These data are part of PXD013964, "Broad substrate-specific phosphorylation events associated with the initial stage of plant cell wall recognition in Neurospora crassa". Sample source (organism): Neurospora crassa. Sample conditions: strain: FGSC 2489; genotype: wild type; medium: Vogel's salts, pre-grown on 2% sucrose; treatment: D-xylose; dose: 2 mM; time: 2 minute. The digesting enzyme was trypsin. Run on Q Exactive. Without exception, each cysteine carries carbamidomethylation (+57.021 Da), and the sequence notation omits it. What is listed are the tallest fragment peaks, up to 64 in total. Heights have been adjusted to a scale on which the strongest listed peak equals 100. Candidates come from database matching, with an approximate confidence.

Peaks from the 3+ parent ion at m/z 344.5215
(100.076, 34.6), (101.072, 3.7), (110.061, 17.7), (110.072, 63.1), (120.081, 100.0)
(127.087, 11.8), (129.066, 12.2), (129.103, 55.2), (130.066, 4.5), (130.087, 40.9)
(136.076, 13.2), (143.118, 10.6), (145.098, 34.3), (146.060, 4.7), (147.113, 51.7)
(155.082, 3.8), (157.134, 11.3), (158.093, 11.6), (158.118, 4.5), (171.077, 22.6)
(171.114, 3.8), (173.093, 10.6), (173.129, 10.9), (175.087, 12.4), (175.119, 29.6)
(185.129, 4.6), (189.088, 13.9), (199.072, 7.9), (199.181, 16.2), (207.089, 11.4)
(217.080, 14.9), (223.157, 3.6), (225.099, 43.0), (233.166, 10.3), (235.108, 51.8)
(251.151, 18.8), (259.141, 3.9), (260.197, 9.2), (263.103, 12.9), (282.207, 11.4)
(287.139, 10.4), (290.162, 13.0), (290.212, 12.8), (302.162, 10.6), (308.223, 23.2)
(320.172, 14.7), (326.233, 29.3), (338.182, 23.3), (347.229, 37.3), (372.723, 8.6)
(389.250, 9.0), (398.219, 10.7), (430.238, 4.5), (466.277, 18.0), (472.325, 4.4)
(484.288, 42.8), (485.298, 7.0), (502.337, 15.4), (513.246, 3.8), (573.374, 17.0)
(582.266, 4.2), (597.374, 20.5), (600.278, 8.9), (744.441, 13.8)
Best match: ATDFIHSIK
ID confidence: 99%
Formula: C47H74N12O14
Calculated monoisotopic mass: 1030.5447 Da
Mass error: -2.0 ppm
Explained intensity: 48%
Backbone bonds with an ion: 7 of 8
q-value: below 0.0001
Order not fixed by the main ion series: A1-T2
Ion assignments: immonium H = 110.072; immonium F = 120.081; y1-H2O = 129.103; y1-NH3 = 130.087; a2 = 145.098; y1 = 147.113; b2-H2O = 155.082; b2 = 173.093; y2 = 260.197; internal IHS-H2O = 320.172; internal IHS = 338.182; y3 = 347.229; y6^2 = 372.723; internal FIH = 398.219; y7^2 = 430.238; y4-H2O = 466.277; y4 = 484.288; internal DFIH = 513.246; y5 = 597.374; y6 = 744.441